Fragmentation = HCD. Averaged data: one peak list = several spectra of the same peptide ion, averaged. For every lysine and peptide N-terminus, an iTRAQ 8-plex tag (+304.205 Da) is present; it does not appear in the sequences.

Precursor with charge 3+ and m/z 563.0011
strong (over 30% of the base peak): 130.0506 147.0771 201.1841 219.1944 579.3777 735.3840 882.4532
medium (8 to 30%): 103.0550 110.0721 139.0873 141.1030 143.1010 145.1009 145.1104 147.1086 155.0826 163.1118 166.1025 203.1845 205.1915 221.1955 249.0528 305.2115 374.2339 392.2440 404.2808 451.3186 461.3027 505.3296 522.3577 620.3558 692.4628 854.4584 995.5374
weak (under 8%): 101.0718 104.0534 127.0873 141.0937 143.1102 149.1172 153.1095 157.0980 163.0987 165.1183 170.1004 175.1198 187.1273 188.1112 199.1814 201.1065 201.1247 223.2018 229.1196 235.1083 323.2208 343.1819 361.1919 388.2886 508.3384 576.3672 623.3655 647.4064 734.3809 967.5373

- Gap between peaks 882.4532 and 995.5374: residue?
  A difference of 113.0842 is observed; it matches leucine or isoleucine (L/I), residue mass 113.0841.

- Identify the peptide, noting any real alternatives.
  SLDDFLIKQ
Conf.: 99%
Other possibilities: none close

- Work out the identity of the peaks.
  101.0718 (immonium Q), 130.0506 (y1-NH3), 147.0771 (y1), 201.1247 (internal LD-CO), 229.1196 (internal LD), 305.2115 (cleaved tag), 392.2440 (b1), 505.3296 (b2), 579.3777 (y2), 620.3558 (b3), 692.4628 (y3), 735.3840 (b4), 854.4584 (a5), 882.4532 (b5), 967.5373 (a6), 995.5374 (b6)

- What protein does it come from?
  DNA-binding protein H-NS (hns, P0ACF8), residues 129 to 137.

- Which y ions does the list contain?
  y1, y2 and y3.

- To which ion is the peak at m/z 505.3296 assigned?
  For m/z 505.3296, the assignment is b2: the first 2 residues (SL), charge 1+.

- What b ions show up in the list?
  b1, b2, b3, b4, b5 and b6.